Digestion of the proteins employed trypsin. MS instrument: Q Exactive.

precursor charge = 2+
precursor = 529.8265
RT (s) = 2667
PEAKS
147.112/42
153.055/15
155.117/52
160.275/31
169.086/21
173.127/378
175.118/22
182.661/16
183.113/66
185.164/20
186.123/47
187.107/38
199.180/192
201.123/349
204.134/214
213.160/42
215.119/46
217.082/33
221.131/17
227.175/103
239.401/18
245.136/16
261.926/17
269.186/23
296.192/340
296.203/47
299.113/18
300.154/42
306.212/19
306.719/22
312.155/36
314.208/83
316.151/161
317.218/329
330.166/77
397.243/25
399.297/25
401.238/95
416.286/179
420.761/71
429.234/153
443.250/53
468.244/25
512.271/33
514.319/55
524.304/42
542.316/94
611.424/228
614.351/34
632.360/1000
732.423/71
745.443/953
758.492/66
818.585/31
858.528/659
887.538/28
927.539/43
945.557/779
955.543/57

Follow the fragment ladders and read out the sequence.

The neutral mass is 1057.638 Da for the 2+ precursor at m/z 529.8265.

Take water plus a proton (19.018) as the start and read the y series from the C-terminus:
y1 147.112: +128.094 = K
y2 204.134: +57.022 = G
y3 317.218: +113.084 = L/I
y4 416.286: +99.068 = V
y6 632.360: +216.074 = a mass that would fit C + L/I, or D + T, or E + S
y7 745.443: +113.083 = L/I
y8 858.528: +113.085 = L/I
y9 945.557: +87.029 = S
From the final y ion to the full peptide (MH+): 113.09 = L/I

b series, reading in from the N-terminus, initial value a proton (1.007):
b2 201.123: +200.116 = a mass that would fit L/I + S, or T + V
b3 314.208: +113.085 = L/I

Putting the steps together: LSLL[gap 216.074]VLGK. This is not a full sequence. I and L are not distinguished.

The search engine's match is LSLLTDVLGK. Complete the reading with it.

TD weighs 216.075, for the gap of 216.074.
Whole peptide: calculated 1057.638 Da, measured 1057.638.

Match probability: 0.99
Fragment assignments: y1 147.112, a2 173.127, b2-H2O 183.113, internal-VL-CO 185.164, y2-H2O 186.123, y2-NH3 187.107, internal-LL-CO 199.180, b2 201.123, y2 204.134, internal-VL 213.160, internal-TD 217.082, internal-LL 227.175, internal-LTD-H2O 312.155, b3 314.208, internal-TDV 316.151, y3 317.218, internal-LTD 330.166, y4 416.286, y8-H2O^2 420.761, internal-LTDV 429.234, internal-LLTD 443.250, y6-H2O 614.351, y6 632.360, y7 745.443, y8 858.528, y9 945.557